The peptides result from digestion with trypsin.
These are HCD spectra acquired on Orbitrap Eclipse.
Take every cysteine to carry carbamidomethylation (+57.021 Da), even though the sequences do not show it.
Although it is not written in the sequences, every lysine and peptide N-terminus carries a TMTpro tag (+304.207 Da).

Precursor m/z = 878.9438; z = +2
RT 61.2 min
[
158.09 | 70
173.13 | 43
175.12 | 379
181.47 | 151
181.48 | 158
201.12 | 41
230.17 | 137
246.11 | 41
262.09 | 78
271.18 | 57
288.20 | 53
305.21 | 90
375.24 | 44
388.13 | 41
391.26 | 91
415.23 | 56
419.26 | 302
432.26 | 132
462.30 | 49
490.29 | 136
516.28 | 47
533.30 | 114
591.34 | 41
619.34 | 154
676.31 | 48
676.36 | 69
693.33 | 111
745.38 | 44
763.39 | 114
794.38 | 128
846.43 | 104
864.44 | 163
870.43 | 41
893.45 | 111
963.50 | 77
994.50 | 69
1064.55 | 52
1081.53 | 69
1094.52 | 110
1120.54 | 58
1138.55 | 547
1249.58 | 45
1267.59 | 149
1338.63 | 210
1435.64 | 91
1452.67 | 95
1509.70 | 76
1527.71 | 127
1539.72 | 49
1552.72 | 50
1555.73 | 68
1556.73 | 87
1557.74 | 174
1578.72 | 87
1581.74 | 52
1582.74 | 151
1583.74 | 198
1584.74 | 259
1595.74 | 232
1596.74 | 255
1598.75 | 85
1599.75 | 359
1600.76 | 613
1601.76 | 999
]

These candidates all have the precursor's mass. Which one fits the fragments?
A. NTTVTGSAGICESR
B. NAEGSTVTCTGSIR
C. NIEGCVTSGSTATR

The answer is NAEGSTVTCTGSIR, option B. Matched b and y fragment ions: 3 for A, 21 for B and 3 for C.

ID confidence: 0.99
Peak assignments: y1-NH3 = 158.09; int TV-CO = 173.13; y1 = 175.12; int TV = 201.12; int GST = 246.11; int TC = 262.09; y2-NH3 = 271.18; y2 = 288.20; whole tag = 305.21; y3 = 375.24; a1 = 391.26; y4-NH3 = 415.23; b1 = 419.26; y4 = 432.26; a2 = 462.30; b2 = 490.29; y5-NH3 = 516.28; y5 = 533.30; a3 = 591.34; b3 = 619.34; y6-NH3 = 676.31; b4 = 676.36; y6 = 693.33; b5-H2O = 745.38; b5 = 763.39; y7 = 794.38; b6-H2O = 846.43; b6 = 864.44; parent-NH3²⁺ = 870.43; y8 = 893.45; b7 = 963.50; y9 = 994.50; b8 = 1064.55; y10 = 1081.53; y11-H2O = 1120.54; y11 = 1138.55; y12-H2O = 1249.58; y12 = 1267.59; y13 = 1338.63